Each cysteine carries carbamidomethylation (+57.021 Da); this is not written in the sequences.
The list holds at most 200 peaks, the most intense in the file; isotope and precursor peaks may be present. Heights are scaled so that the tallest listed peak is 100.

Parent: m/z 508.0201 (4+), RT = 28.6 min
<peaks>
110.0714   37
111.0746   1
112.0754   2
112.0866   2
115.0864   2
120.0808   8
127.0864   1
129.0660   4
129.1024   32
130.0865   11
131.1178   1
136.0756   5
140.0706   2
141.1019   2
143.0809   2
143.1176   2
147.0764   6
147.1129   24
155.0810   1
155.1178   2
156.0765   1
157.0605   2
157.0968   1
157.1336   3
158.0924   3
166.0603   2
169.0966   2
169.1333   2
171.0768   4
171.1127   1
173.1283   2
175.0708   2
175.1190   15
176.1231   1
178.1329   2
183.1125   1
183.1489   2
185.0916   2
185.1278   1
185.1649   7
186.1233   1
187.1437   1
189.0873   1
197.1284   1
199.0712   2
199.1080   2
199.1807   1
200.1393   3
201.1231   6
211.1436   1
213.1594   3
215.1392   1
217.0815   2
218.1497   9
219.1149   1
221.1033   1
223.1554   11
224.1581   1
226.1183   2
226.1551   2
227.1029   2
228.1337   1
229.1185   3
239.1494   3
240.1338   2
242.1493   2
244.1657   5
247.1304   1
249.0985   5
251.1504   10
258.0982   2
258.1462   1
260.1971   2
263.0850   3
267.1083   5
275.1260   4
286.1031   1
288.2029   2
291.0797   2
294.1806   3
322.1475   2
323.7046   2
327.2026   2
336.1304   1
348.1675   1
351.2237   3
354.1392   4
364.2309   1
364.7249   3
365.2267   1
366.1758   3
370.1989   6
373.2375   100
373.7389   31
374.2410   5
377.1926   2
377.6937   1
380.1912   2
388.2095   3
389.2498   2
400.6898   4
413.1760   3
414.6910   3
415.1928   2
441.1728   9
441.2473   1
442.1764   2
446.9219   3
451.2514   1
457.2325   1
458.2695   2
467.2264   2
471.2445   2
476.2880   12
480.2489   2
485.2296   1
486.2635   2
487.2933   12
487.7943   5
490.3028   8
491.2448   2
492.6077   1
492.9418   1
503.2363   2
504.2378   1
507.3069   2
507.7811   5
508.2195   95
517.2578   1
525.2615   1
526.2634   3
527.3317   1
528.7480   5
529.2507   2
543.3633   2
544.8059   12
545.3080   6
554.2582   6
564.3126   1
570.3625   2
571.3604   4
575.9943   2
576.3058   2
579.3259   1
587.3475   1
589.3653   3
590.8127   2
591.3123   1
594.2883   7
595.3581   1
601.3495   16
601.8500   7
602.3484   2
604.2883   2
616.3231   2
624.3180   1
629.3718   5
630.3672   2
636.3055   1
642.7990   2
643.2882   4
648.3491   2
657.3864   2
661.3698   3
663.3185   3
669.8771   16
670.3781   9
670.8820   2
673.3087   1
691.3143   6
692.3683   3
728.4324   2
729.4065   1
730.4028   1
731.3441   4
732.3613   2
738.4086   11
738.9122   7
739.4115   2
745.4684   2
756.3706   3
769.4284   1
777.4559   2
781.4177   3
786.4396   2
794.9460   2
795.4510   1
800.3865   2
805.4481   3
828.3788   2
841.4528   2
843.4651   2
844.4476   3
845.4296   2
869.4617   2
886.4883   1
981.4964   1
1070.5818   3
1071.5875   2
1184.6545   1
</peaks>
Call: SSEHIHHIDLDVRTTLR (99%)
Molecular formula: C86H141N29O28; Calculated monoisotopic mass: 2028.0501 Da; Mass error: +0.6 ppm; Matched intensity: 54%; Cleavages seen: 15 of 16; Observed mass: 2028.051 Da
Ions assigned: y6²⁺ at 373.2375; immonium H at 110.0714; y6²⁺ isotope at 373.7389; y11²⁺ at 669.8771; y10²⁺ at 601.3495; y1 at 175.1190; y9²⁺ at 544.8059; y8²⁺ at 487.2933; int(HI-CO) at 223.1554; y12²⁺ at 738.4086; int(HI) at 251.1504; y11²⁺ isotope at 670.3781; b4 at 441.1728; y4 at 490.3028; y10²⁺ isotope at 601.8500; y12²⁺ isotope at 738.9122; b5 at 554.2582; b6 at 691.3143; a2 at 147.0764; y9²⁺ isotope at 545.3080; int(ID-CO) at 201.1231; y5-NH3 at 629.3718; int(EH-H2O) at 249.0985; y8²⁺ isotope at 487.7943; int(EH) at 267.1083; y6²⁺ 2nd isotope at 374.2410; b9²⁺ at 528.7480; int(SEH) at 354.1392; int(HH) at 275.1260; y1-NH3 at 158.0924; a4 at 413.1760; int(HID) at 366.1758; int(ID) at 229.1185; y11³⁺ at 446.9219; a6 at 663.3185; y11-NH3²⁺ at 661.3698; y6-NH3²⁺ at 364.7249; int(HIH) at 388.2095; b7²⁺ at 414.6910; a5 at 526.2634; y7-NH3 at 843.4651; y6 at 745.4684; b2 at 175.0708; int(SEHI) at 467.2264; b9²⁺ isotope at 529.2507; y10²⁺ 2nd isotope at 602.3484; y12²⁺ 2nd isotope at 739.4115; int(HHID) at 503.2363; b2-H2O at 157.0605; int(EHI) at 380.1912; y13²⁺ at 794.9460; int(VRTT) at 458.2695; y14³⁺ at 575.9943; y13-NH3²⁺ at 786.4396; b7²⁺ isotope at 415.1928; y3 at 389.2498; y11²⁺ 2nd isotope at 670.8820; y2 at 288.2029; immonium R-NH3 at 112.0866; b11²⁺ at 642.7990; int(SE) at 217.0815; b7 at 828.3788; int(SE-H2O) at 199.0712; b4 isotope at 442.1764; y5²⁺ at 323.7046; y16⁴⁺ at 486.2635; y13²⁺ isotope at 795.4510; int(SEH-H2O) at 336.1304; int(IDLD) at 457.2325; y6-H2O²⁺ at 364.2309; int(HH-CO) at 247.1304; int(TL-CO) at 187.1437; y12-H2O²⁺ at 729.4065; y12³⁺ at 492.6077; b3-H2O at 286.1031; int(HHID) isotope at 504.2378; immonium H isotope at 111.0746; int(SE-CO) at 189.0873; b6-H2O at 673.3087; y12³⁺ isotope at 492.9418; int(TL-H2O) at 197.1284; y6-NH3²⁺ isotope at 365.2267; int(HI-CO) isotope at 224.1581; y10-NH3 at 1184.6545; int(TL) at 215.1392; y3-H2O²⁺ at 186.1233; y1 isotope at 176.1231

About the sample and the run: The sample: run type: standard. MS/MS fragmentation: HCD. The peptides are synthetic standards.